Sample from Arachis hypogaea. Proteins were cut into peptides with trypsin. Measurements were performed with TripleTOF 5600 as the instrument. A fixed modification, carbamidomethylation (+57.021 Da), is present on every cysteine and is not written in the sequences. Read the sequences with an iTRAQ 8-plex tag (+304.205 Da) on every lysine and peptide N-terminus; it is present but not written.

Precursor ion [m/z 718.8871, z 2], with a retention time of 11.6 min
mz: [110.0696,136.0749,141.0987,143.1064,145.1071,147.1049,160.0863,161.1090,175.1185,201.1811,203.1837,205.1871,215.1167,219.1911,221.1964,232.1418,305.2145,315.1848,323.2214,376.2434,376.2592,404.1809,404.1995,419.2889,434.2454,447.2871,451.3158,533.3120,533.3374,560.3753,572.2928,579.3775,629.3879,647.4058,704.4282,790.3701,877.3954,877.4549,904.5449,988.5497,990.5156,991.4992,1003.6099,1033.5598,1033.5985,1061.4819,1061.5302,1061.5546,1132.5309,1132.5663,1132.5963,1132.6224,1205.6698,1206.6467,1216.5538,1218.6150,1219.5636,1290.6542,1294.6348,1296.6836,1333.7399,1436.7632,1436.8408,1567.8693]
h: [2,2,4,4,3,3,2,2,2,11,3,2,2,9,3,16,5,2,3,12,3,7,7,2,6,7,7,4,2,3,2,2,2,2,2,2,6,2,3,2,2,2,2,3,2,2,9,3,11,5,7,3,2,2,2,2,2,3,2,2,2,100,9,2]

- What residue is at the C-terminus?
  Arginine, R.

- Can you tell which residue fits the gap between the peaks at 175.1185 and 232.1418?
  For a gap of 57.0233, the match is glycine (G), with residue mass 57.0215.

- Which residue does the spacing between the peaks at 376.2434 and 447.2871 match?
  Difference 71.0437, in line with alanine (A) (residue mass 71.0371).

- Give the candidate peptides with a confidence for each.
  AAISGTLDGN[Deamidated]GR [98%]

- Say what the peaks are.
  175.1185 (y1+); 232.1418 (y2+); 404.1809 (y4+); 790.3701 (y8+); 877.3954 (y9+); 1061.5302 (y11+); 376.2434 (b1+); 447.2871 (b2+); 560.3753 (b3+); 647.4058 (b4+); 704.4282 (b5+); 1033.5985 (b8+); 215.1167 (y2-NH3+); 629.3879 (b4-H2O+); 419.2889 (a2+); 1436.7632 (p+); 305.2145 (tag ion)

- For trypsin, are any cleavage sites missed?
  Missed cleavages: none.

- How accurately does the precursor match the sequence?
  The m/z calculates to 718.8860, so the error is +1.6 ppm.

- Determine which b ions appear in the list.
  b1, b2, b3, b4, b5 and b8.

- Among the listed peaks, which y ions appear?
  y1, y2, y4, y8, y9 and y11.